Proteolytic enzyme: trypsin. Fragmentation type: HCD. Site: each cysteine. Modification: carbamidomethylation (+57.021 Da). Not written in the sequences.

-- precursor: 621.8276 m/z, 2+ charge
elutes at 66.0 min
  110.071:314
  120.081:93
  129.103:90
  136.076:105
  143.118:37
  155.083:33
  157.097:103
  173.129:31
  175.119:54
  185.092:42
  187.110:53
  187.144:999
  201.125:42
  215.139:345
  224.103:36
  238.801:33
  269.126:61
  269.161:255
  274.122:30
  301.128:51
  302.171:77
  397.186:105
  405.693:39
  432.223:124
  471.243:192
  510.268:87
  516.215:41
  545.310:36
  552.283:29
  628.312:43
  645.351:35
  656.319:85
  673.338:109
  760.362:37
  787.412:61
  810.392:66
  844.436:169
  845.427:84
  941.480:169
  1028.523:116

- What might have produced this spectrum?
  * TLSPGNQLYHL [0.99]

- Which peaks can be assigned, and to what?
  a2 187.144 | b2 215.139 | imm. H 110.071 | y2 269.161 | y8^2+ 471.243 | y7 844.436 | y8 941.480 | y3 432.223 | y9 1028.523 | internal PGNQ 397.186 | imm. Y 136.076 | internal SP-28 157.097 | internal PGNQL 510.268 | b3 302.171 | internal PGN 269.126 | y6 787.412 | internal YH 301.128 | internal LS 201.125 | internal SP 185.092 | y4 545.310 | internal PG 155.083 | internal LS-28 173.129 | b6-18 552.283

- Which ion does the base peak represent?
  m/z 187.144 is identified as a2, representing the first 2 residues (TL), charge 1+, minus CO.

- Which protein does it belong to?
  Peptidoglycan recognition protein 1 (PGLYRP1, O75594), residues 176 to 186.

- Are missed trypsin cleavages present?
  No site was missed.